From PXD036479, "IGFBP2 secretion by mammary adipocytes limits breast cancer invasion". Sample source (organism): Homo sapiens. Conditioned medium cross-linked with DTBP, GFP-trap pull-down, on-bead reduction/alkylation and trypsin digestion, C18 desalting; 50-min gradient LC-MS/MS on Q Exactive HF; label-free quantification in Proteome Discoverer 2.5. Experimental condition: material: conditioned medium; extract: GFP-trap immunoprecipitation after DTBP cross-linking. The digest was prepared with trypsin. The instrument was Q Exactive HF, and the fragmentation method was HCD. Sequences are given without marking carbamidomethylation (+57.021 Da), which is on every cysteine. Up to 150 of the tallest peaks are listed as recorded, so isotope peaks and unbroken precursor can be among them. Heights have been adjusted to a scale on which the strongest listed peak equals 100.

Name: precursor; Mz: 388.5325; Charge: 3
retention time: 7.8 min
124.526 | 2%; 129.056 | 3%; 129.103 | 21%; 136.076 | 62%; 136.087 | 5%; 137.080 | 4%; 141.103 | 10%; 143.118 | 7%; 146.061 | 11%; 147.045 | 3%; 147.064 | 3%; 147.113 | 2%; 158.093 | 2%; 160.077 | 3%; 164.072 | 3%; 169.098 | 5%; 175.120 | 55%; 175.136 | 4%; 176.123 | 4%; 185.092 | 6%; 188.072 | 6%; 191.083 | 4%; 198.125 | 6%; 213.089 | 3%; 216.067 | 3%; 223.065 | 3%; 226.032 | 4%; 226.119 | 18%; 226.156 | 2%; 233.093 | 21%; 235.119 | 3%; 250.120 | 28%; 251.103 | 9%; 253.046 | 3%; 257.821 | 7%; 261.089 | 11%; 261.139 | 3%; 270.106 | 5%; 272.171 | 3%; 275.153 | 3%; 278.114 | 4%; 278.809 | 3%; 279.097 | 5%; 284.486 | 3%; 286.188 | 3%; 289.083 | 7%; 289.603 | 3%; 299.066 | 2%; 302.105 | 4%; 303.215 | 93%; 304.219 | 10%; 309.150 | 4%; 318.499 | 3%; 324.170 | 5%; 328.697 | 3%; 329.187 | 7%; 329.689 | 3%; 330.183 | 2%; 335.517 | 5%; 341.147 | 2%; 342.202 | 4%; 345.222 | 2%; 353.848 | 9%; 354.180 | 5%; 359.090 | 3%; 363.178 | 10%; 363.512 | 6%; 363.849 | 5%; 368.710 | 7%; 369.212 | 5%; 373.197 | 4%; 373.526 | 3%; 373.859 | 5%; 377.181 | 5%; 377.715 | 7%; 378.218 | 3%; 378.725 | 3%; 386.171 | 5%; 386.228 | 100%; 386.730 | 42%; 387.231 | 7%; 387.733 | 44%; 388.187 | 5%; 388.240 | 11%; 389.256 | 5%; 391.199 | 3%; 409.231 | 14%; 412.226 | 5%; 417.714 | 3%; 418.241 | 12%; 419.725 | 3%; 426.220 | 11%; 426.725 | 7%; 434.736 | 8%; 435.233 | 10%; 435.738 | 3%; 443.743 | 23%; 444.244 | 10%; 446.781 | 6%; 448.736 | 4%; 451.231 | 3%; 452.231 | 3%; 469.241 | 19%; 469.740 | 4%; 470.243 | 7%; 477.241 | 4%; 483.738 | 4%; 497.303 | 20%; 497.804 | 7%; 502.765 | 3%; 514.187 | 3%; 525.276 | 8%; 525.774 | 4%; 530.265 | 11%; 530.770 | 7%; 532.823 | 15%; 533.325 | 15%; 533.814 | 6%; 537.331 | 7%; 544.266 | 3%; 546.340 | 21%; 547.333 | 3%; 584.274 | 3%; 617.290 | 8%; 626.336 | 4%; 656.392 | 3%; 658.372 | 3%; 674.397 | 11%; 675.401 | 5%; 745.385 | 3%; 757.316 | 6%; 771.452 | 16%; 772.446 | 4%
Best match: NYDPQKDKR, 0.99
PTMs: none
Chemical formula: C49H78N16O17
Calculated mass: 1162.5731 Da
Precursor error: +2.2 ppm
Matched intensity: 55%
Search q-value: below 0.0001
Neutral mass: 1162.576 Da
Residues the ladder does not order: none
Fragment matches: 136.076 -> immonium Y | 137.080 -> immonium Y isotope | 158.093 -> y1-NH3 | 175.120 -> y1 | 176.123 -> y1 isotope | 185.092 -> int DP-CO | 198.125 -> int PQ-CO | 213.089 -> int DP | 226.119 -> int PQ | 250.120 -> a2 | 251.103 -> int YD-CO | 257.821 -> y6+++ | 261.089 -> b2-NH3 | 278.114 -> b2 | 279.097 -> int YD | 286.188 -> y2-NH3 | 303.215 -> y2 | 304.219 -> y2 isotope | 328.697 -> y5-H2O++ | 329.187 -> y5-NH3++ | 329.689 -> y5-NH3++ isotope | 341.147 -> int DPQ | 377.715 -> y6-NH3++ | 378.218 -> y6-NH3++ isotope | 386.228 -> y6++ | 386.730 -> y6++ isotope | 387.231 -> y6++ 2nd isotope | 418.241 -> y3 | 434.736 -> y7-H2O++ | 435.233 -> y7-NH3++ | 435.738 -> y7-NH3++ isotope | 443.743 -> y7++ | 444.244 -> y7++ isotope | 469.241 -> int DPQK | 470.243 -> int DPQK isotope | 525.276 -> y8++ | 525.774 -> y8++ isotope | 546.340 -> y4 | 656.392 -> y5-H2O | 674.397 -> y5 | 675.401 -> y5 isotope | 771.452 -> y6